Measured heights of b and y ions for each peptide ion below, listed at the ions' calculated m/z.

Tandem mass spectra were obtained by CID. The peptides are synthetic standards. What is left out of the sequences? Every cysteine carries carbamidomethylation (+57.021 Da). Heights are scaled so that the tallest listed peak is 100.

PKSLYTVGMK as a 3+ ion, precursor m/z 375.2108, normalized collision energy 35
147.11	19	y1
157.10	4	b3^2
168.09	1	y3^2
217.63	13	y4^2
226.15	4	b2
268.15	17	y5^2
278.15	4	y2
295.17	25	b5^2
313.19	3	b3
335.17	100	y3
345.69	11	b6^2
349.68	9	y6^2
395.23	10	b7^2
406.22	6	y7^2
423.74	3	b8^2
426.27	8	b4
434.24	65	y4
489.26	8	b9^2
513.79	11	y9^2
535.29	66	y5
589.33	14	b5
690.38	9	b6
698.35	3	y6
789.45	1	b7
846.47	2	b8
898.47	1	y8

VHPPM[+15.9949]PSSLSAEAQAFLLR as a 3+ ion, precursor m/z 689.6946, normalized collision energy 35
201.15	2	y3^2
237.13	4	b2
288.20	25	y2
310.20	1	y5^2
334.19	1	b3
338.17	1	b6^2
374.23	5	y6^2
381.68	4	b7^2
401.29	42	y3
409.75	8	y7^2
425.20	3	b8^2
431.24	2	b4
474.27	3	y8^2
481.74	9	b9^2
509.79	6	y9^2
525.26	18	b10^2
548.36	78	y4
553.30	13	y10^2
560.78	16	b11^2
578.28	11	b5
619.39	59	y5
625.30	81	b12^2
653.36	11	y12^2
660.82	47	b13^2
675.33	17	b6
696.88	2	y13^2
724.85	63	b14^2
745.40	11	y14^2
747.45	62	y6
760.36	100	b15^2
762.36	6	b7
818.49	40	y7
833.90	70	b16^2
849.39	7	b8
867.45	5	y16^2
890.44	57	b17^2
915.97	23	y17^2
946.98	87	b18^2
947.53	87	y8
962.48	13	b9
1018.57	11	y9
1049.51	7	b10
1105.60	8	y10
1120.55	6	b11
1218.68	1	y11
1249.59	5	b12
1305.72	1	y12
1320.63	3	b13
1448.68	1	b14
1779.87	1	b17

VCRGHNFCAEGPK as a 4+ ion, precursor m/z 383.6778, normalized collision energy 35
122.59	1	y2^2
147.11	4	y1
151.10	2	y3^2
204.10	1	b5^3
208.61	2	b3^2
215.62	1	y4^2
237.12	1	b4^2
242.12	4	b6^3
244.17	6	y2
251.14	7	y5^2
260.11	1	b2
291.14	7	b7^3
301.19	84	y3
305.65	9	b5^2
331.15	5	y6^2
344.48	52	b8^3
353.83	5	y9^3
362.67	19	b6^2
368.16	21	b9^3
404.69	4	y7^2
411.17	39	b10^3
416.21	1	b3
424.87	2	y11^3
430.18	64	b11^3
430.23	64	y4
436.20	24	b7^2
461.71	2	y8^2
473.23	2	b4
478.21	13	y12^3
501.27	38	y5
516.22	100	b8^2
551.74	80	b9^2
558.75	1	y10^2
610.29	1	b5
616.26	4	b10^2
636.80	1	y11^2
644.77	2	b11^2
661.30	4	y6
693.30	1	b12^2
716.81	1	y12^2
724.33	1	b6
808.37	1	y7
871.40	1	b7